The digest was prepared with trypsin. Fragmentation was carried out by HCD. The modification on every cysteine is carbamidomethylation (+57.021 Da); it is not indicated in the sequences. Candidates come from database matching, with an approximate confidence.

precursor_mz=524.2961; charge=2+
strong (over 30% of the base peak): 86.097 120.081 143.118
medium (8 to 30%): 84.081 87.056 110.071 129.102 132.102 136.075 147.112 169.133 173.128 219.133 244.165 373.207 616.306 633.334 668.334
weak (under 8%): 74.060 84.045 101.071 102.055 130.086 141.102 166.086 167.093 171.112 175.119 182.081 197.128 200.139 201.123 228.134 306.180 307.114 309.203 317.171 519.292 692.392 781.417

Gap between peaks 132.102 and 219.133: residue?
With a residue mass of 87.032, serine (S) matches the gap of 87.031.

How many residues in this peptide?
9 residues.

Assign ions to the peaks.
132.102 [y1], 219.133 [y2], 519.292 [b4], 633.334 [b5], 317.171 [b5++], 201.123 [y2-H2O], 616.306 [b5-NH3], 84.081 [immonium K-NH3], 86.097 [immonium L/I], 87.056 [immonium N], 136.075 [immonium Y]

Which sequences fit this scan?
KYNINPVSL (almost certain, 99%)